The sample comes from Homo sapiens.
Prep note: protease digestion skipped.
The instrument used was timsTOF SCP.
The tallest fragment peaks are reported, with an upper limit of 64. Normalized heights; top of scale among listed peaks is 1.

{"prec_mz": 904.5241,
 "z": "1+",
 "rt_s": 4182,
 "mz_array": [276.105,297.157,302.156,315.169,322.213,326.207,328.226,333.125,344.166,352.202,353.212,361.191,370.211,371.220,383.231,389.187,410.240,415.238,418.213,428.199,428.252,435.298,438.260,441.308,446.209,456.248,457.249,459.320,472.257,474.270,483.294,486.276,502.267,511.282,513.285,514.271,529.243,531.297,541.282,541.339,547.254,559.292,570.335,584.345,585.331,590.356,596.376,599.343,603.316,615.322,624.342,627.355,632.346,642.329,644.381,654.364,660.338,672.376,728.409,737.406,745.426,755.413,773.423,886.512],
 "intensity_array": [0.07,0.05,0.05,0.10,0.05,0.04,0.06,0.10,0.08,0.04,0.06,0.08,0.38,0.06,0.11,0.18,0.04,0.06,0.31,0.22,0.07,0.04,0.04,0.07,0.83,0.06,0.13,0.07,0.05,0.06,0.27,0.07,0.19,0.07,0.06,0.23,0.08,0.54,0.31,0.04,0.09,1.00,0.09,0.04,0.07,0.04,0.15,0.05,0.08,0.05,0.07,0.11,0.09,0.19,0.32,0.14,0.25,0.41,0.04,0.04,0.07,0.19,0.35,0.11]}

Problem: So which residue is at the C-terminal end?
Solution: Residue: leucine or isoleucine (L/I).

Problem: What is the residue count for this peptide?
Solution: Number of residues: 9.

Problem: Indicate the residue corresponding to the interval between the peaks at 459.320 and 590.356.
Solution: Gap: 131.036 | Match: methionine (M) | Residue mass: 131.040

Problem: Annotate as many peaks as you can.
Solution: 459.320 (y4); 590.356 (y5 +M); 315.169 (b4); 446.209 (b5 +M); 559.292 (b6 +I); 672.376 (b7 +L); 773.423 (b8 +T); 328.226 (y3-H2O); 441.308 (y4-H2O); 297.157 (b4-H2O); 428.199 (b5-H2O); 541.282 (b6-H2O); 654.364 (b7-H2O); 755.413 (b8-H2O); 418.213 (a5); 531.297 (a6); 644.381 (a7); 745.426 (a8); 886.512 (precursor-H2O); 276.105 (int. SGM); 302.156 (int. GMI); 389.187 (int. LSGM); 415.238 (int. GMIL)

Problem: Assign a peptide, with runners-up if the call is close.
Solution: GLSGMILTL [probable, 85%] or NLSMITLI [outside chance, 10%]
Different peptides fit this precursor.